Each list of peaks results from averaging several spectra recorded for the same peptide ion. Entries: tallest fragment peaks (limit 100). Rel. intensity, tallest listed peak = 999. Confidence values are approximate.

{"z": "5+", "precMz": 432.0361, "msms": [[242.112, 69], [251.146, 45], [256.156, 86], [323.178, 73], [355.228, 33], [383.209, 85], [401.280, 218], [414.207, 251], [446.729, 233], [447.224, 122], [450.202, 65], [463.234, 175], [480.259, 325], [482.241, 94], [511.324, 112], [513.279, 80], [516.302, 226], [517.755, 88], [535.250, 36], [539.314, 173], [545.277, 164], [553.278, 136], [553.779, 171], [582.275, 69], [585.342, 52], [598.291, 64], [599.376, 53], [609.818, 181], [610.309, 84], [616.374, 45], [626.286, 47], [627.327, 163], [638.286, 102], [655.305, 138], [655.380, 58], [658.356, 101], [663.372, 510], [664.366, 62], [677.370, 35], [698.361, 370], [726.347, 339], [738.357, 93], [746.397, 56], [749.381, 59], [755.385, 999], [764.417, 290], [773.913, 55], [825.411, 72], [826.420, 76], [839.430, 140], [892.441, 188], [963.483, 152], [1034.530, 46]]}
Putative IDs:
1. VYLHPSGALLAAAHGAFPAHR, probability 99%
Modifications: none
Molecular formula: C100H150N30O24
Explained intensity: 59%
Bonds covered: 13 of 20
Residues whose order the peaks leave open: V1-H4, S6-A8, A19-R21
Fragment assignments: int(PSG) 242.112; int(LH) 251.146; int(GALL) 355.228; y3+ 383.209; int(YLH) 414.207; y8++ 446.729; y8++ isotope 447.224; y4-NH3+ 463.234; y4+ 480.259; y9++ 482.241; b4+ 513.279; y10++ 517.755; int(PSGALL) 539.314; y11++ 553.278; y11++ isotope 553.779; y12++ 609.818; y5-NH3+ 610.309; y5+ 627.327; y6+ 698.361; y7-NH3+ 738.357; y7+ 755.385; y16++ 773.913; b8+ 825.411; b8+ isotope 826.420; y8+ 892.441; y9+ 963.483; y10+ 1034.530

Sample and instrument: Organism of origin: Zea mays. The data were collected using CID fragmentation.